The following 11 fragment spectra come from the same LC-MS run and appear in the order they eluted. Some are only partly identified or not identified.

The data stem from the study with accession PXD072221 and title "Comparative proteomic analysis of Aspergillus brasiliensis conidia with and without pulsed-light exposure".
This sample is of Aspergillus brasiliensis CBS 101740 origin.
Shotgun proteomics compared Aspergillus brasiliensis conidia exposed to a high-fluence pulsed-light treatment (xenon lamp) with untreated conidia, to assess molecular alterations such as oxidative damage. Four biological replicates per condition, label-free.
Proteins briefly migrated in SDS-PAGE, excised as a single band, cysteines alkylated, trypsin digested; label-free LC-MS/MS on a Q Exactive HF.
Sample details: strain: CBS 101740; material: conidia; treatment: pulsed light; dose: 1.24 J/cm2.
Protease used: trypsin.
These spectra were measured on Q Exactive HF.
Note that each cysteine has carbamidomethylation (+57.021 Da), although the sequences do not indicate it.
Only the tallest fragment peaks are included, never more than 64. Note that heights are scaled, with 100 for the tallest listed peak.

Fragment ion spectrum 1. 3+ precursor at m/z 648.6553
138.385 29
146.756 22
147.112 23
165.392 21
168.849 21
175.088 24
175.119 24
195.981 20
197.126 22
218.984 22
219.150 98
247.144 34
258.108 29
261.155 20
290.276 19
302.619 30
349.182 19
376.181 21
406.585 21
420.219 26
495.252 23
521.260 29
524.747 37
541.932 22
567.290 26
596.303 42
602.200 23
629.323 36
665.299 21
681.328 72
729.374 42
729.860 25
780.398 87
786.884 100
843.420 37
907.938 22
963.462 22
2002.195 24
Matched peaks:
mz,ion
175.12,y1 +R
629.32,y10++
729.37,y12++ +AE
786.88,y13++ +D
843.42,y14++ +I
907.94,y15++ +E
258.11,b3 +GAE
Leading candidate: GAEIDAELQAEDEQRLR isolated at M+1
Conf.: highly likely, 90%
Modifications: none
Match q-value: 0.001

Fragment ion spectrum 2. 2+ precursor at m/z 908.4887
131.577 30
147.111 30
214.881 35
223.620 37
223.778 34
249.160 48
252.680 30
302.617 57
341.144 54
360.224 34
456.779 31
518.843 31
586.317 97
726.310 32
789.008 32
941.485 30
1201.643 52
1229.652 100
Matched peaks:
mz,ion
147.11,y1 +K
360.22,y3 +NV
586.32,y5 +PE
1229.65,b10
249.16,a2
341.14,int(PEN)
Leading candidate: YIQSEERLPIPENVK isolated at M+1
Conf.: about even, 60%
Not ruled out: something unlisted [about even, 40%]

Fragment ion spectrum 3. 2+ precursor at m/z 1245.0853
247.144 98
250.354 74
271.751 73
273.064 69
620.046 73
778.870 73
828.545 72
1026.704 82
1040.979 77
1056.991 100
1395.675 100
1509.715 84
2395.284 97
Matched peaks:
mz,ion
1395.68,y10
1509.72,y11 +N
1056.99,y17++
247.14,b2 +VF
Leading candidate: VFESEGDSKNWTSFNKFFYR isolated at M+1
Conf.: about even, 60%
Not ruled out: something unlisted [about even, 40%]

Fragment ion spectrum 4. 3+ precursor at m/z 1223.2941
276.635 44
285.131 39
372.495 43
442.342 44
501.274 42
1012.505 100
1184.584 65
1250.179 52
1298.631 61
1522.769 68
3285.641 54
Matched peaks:
mz,ion
1012.51,y10
1184.58,y12 +TA
1522.77,y15 +PQI
1250.18,y24++
Leading candidate: LYVYDSPDTIPRPISNPSQPQITAPAANANIGER isolated at M+2
Conf.: about even, 55%
Not ruled out: something unlisted [about even, 45%]

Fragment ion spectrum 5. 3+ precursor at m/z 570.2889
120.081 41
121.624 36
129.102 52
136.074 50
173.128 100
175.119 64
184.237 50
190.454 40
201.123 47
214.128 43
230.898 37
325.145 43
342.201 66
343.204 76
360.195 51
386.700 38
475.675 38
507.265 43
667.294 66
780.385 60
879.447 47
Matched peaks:
mz,ion
175.12,y1 +R
360.20,y3 +GQ
507.27,y4 +F
667.29,y5 +C
780.39,y6 +L
879.45,y7 +V
201.12,b2 +SI
173.13,a2
120.08,imm. F
Leading candidate: SILSNDAQVLCFGQR isolated at M+1
Conf.: almost certain, 99%
Modifications: only the fixed ones
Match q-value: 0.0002

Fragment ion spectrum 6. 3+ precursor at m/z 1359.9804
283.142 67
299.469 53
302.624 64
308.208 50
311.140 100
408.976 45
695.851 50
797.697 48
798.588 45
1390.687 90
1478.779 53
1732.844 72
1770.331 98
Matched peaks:
mz,ion
1390.69,y13
695.85,y13++
1732.84,y17
311.14,b2 +YF
283.14,a2
Leading candidate: YFIDPTSVSASEM(ox)EAGVISGLSSPASSPGVGAEEEGKYVR isolated at M+1
Conf.: about even, 60%
Not ruled out: something unlisted [about even, 40%]

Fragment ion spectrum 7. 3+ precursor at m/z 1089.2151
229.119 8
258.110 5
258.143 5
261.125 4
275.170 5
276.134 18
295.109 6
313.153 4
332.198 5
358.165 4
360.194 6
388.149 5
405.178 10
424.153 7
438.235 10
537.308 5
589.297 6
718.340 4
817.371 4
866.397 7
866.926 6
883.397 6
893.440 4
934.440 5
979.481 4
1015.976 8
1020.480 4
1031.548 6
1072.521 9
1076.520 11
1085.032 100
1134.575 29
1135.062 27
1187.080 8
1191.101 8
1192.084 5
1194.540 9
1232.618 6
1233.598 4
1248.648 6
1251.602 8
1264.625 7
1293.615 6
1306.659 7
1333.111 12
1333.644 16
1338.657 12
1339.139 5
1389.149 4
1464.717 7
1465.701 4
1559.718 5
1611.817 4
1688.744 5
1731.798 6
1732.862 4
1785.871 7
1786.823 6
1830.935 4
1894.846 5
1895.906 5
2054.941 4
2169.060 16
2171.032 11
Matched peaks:
mz,ion
275.17,y2 +QK
438.24,y3 +Y
537.31,y4 +V
1248.65,y11
1464.72,y13 +SE
1611.82,y14 +F
1785.87,y16 +SS
893.44,y16++
979.48,y18++ +TA
2169.06,y20 +PN
1085.03,y20++
1134.58,y21++ +V
1191.10,y22++ +I
1264.63,y23++ +M(ox)
332.20,b3 +LAF
589.30,b5 +QE
883.40,b7 +FM(ox)
1306.66,b11
258.14,y2-NH3
360.19,y6-H2O++
1076.52,y20-NH3++
1232.62,y23-CH4SO++
1031.55,b9-CH4SO
2054.94,b19-H2O
229.12,int(EV)
258.11,int(QE)
261.13,int(M(ox)I)
276.13,int(FQ)
295.11,int(FM(ox))
313.15,int(PNT)
405.18,int(FQE)
424.15,int(EFM(ox))
Leading candidate: LAFQEFM(ox)IVPNTASSFSEGLRQGAEVYQK isolated at M+2
Conf.: highly likely, 90%
Modifications: oxidation on M7
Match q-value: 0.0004

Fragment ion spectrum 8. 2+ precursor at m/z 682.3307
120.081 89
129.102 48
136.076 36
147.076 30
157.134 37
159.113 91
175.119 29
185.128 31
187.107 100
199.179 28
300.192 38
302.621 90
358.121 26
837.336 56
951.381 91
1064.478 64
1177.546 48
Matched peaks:
mz,ion
147.08,y1 +Q
837.34,y6
951.38,y7 +N
1064.48,y8 +L
1177.55,y9 +L
187.11,b2 +SV
300.19,b3 +L
159.11,a2
120.08,imm. F
136.08,imm. Y
Leading candidate: SVLLNYFQTEQ plus a sodium ion in place of a proton (+21.982 Da), site not determined
Conf.: highly likely, 90%

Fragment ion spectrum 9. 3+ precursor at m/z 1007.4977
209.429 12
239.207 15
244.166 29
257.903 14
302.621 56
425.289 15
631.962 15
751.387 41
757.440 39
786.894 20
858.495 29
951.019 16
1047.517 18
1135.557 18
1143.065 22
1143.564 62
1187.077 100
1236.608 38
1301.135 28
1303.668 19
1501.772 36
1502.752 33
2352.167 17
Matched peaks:
mz,ion
757.44,y7
858.50,y8 +T
1303.67,y12
1501.77,y14 +PT
751.39,y14++
786.89,y15++ +A
Leading candidate: AESLN(deam)GCEIFNIVAPTTTQDTPSIELAK
Conf.: about even, 50%
Not ruled out: AESLNGCEIFN(deam)IVAPTTTQDTPSIELAK [less likely, 10%]; something unlisted [about even, 40%]

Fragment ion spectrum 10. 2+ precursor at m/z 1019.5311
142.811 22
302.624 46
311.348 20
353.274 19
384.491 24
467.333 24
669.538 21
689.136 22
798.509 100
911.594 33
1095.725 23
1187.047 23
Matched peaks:
mz,ion
798.51,y7
911.59,y8 +L
1095.73,y10 +AL
Leading candidate: ESSEM(ox)FSQALLPSLLQLK isolated at M+1
Conf.: about even, 60%
Not ruled out: something unlisted [about even, 40%]

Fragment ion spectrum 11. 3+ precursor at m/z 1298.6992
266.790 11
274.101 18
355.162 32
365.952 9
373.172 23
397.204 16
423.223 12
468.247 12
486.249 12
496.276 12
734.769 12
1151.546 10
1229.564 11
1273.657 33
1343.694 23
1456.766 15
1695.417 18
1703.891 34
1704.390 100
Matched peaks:
mz,ion
1273.66,y12
1343.69,y26++
1456.77,y28++ +IL
1704.39,y33++
274.10,b3 +DGT
373.17,b4 +V
486.25,b5 +L
1695.42,y33-H2O++
355.16,b4-H2O
468.25,b5-H2O
397.20,int(LPAD)
496.28,int(PADLV)
Leading candidate: DGTVLPADLVILGVGVRPATDFLQGN(deam)PSVTLEQDGSIK isolated at M+1
Conf.: about even, 40%
Not ruled out: DGTVLPADLVILGVGVRPATDFLQGNPSVTLEQDGSIK isolated at M+2 [less likely, 10%]; DGTVLPADLVILGVGVRPATDFLQ(deam)GNPSVTLEQDGSIK isolated at M+1 [less likely, 5%]; something unlisted [about even, 45%]
The 1 Da shift has two readings: isotope or deamidation.